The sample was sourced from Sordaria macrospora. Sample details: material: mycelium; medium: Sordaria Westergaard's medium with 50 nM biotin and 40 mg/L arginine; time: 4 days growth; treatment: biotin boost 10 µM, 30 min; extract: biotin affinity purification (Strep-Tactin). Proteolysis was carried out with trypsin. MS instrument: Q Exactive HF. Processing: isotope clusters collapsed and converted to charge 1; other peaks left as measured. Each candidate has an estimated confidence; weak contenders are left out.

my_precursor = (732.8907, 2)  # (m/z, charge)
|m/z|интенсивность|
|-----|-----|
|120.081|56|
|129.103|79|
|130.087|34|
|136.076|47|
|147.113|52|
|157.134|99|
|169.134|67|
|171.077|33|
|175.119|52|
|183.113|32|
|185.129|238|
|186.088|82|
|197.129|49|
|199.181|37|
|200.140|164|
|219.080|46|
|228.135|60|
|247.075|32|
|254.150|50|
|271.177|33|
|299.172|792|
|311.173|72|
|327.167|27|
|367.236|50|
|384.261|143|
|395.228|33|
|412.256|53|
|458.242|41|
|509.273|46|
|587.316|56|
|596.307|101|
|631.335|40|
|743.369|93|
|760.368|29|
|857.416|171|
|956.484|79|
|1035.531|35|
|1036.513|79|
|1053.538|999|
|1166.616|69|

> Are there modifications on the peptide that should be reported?
Modifications to report: none.

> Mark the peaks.
y1+ +K at 147.113; y3+ +TF at 395.228; y4+ +N at 509.273; y5+ +S at 596.307; y6+ +F at 743.369; y7+ +N at 857.416; y8+ +V at 956.484; y9+ +P at 1053.538; y10+ +L at 1166.616; b2+ +LA at 185.129; b3+ +N at 299.172; b4+ +L at 412.256; y1-H2O+ at 129.103; y1-NH3+ at 130.087; y9-H2O+ at 1035.531; y9-NH3+ at 1036.513; a2+ at 157.134; a3+ at 271.177; a4+ at 384.261; int PV-CO at 169.134; int AN at 186.088; int PV at 197.129; int NL-CO at 200.140; int NL at 228.135; int PVN at 311.173; int PVNF at 458.242; immonium F at 120.081

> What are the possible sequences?
LANLPVNFSNTFK
Assignment confidence: firm, 99%
Also possible: nothing close